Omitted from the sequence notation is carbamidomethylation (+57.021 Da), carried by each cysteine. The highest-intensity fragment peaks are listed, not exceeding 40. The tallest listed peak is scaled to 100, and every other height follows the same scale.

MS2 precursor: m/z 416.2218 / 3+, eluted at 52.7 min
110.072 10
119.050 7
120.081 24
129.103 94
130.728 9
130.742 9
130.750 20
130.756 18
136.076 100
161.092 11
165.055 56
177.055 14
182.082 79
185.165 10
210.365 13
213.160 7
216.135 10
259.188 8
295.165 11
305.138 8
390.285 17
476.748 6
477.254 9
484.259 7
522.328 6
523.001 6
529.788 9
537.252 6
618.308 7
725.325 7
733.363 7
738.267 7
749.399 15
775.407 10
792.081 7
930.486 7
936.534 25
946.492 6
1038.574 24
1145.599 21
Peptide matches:
#1 TSKYNMKVLY	99%
Modified residues: none
Chemical formula: C57H91N13O16S
Theoretical neutral mass: 1245.6427 Da
Matched intensity: 36%
Bonds covered: 6 of 9
Species: Homo sapiens
Measured neutral mass: 1245.644 Da
Residues whose order the peaks leave open: Y4-M6, K7-V8
Matched peaks: imm(Y) = 136.08, a2 = 161.09, y1 = 182.08, y2 = 295.17, b8^2 = 476.75, y4 = 522.33, y8^2 = 529.79, int(KYNM) = 537.25, b6 = 725.33, y7 = 930.49, y9 = 1145.60

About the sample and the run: The sample under study is from Homo sapiens. The peptides went into the measurement without being digested by a protease. Recorded on Q Exactive HF.